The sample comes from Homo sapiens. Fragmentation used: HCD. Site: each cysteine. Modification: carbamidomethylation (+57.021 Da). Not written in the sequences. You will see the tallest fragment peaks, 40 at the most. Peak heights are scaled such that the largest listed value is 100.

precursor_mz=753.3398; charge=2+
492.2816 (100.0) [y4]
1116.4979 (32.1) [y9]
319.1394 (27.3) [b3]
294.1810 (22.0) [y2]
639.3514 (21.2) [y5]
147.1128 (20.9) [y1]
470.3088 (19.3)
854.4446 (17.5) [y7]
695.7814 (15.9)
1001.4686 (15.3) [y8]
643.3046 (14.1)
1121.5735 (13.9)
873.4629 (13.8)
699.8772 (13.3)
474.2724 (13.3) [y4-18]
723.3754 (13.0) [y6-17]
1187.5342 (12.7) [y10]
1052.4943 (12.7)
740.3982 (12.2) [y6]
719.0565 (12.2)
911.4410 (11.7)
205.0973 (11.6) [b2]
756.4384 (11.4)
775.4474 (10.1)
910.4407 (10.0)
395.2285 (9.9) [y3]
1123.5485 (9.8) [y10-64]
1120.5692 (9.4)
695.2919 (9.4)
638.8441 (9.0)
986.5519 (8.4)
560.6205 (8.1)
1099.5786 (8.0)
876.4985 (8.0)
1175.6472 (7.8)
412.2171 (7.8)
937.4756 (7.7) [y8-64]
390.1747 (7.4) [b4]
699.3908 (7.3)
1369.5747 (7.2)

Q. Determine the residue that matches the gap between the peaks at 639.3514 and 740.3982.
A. The match is threonine (T): gap 101.0468, residue mass 101.0477.

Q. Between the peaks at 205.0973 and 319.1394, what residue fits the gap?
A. Gap of 114.0421 observed, consistent with residue mass 114.0429 for asparagine (N).

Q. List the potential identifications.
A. FGNADM(+15.99)NTFPTFK
How sure: confident
Alternative assignments: n/a

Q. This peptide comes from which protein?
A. ATP synthase peripheral stalk subunit F6, mitochondrial (ATP5PF, P18859), residues 82 to 94.